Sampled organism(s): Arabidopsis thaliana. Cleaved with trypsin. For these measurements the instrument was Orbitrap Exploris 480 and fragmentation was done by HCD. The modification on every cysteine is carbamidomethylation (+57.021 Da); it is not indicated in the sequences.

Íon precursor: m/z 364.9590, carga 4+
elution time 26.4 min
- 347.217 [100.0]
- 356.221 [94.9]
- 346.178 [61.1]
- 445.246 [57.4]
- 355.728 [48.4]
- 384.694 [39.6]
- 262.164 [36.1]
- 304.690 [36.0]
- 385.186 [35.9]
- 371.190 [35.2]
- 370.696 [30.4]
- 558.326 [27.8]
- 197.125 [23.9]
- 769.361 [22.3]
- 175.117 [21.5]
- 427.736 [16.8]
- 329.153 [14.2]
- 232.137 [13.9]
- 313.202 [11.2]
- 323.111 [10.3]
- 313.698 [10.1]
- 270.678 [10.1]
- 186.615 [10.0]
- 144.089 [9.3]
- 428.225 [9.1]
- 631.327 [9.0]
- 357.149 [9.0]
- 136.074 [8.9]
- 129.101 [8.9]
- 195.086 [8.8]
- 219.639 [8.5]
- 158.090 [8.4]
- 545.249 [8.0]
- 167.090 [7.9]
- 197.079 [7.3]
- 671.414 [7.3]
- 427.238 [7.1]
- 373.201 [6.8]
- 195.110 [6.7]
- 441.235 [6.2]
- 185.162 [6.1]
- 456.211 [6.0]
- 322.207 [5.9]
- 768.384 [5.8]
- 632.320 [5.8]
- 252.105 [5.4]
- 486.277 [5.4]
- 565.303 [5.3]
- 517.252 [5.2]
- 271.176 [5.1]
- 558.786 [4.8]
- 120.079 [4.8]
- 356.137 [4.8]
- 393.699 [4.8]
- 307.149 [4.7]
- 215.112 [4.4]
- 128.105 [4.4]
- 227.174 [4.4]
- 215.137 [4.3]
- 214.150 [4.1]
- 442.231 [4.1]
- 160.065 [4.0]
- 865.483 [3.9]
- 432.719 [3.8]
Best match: QLVNHGHILVNGR
Reliability: 99%
Lower-ranked matches: none found
Theoretical neutral mass: 1455.8059 Da
Precursor error: +0.7 ppm
Share of listed intensity explained: 36%
Bond coverage: 7 of 12
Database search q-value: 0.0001
Source protein: Small ribosomal subunit protein uS4c (rps4, P56799)
Location: 109-121
Labelled peaks: y1 at 175.117; y2 at 232.137; y3 at 346.178; y4 at 445.246; y5 at 558.326; y6 at 671.414; y8 at 865.483; b7^2 at 393.699; y1-NH3 at 158.090; y2-NH3 at 215.112; y3-NH3 at 329.153; y4-H2O at 427.238; y4-NH3 at 428.225; b6-H2O at 631.327; b7-H2O at 768.384; b7-NH3 at 769.361; b7-H2O^2 at 384.694; b7-NH3^2 at 385.186; b8-H2O^2 at 441.235; a2 at 214.150